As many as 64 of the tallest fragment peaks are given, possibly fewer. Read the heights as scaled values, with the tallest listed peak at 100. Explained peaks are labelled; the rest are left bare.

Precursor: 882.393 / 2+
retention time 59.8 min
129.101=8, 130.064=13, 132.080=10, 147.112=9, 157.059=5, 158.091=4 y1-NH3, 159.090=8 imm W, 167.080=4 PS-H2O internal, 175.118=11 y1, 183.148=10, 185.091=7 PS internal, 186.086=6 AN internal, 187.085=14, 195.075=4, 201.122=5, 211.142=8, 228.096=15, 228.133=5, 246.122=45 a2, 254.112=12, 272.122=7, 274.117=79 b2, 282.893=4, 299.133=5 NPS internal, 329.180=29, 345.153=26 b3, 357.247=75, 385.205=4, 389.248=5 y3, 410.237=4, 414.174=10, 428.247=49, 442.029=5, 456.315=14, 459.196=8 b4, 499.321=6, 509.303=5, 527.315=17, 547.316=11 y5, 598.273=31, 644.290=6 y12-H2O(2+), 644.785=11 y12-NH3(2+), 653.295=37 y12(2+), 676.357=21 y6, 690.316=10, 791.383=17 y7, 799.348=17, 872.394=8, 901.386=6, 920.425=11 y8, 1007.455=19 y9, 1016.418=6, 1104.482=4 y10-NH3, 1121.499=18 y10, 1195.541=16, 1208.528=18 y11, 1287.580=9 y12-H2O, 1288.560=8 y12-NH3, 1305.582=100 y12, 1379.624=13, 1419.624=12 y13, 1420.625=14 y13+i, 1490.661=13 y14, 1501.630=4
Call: SWANPSNSEDEGTLTR
Confidence in the match: confident, 99%
Close rivals: nothing close
Modifications: none
Calculated monoisotopic mass: 1762.7758 Da
Explained intensity: 54%
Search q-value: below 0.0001
Protein: Ubiquitin C-terminal hydrolase L3 (LMO7, A0A671UZP1)
Order not fixed by the main ion series: S1-W2, G12-T13, L14-T15

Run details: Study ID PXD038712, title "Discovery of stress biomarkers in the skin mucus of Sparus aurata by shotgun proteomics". The sample was prepared from Sparus aurata. Sample details: material: skin mucus; treatment: hypoxia. Digestion: trypsin. The instrument in this experiment was Q Exactive.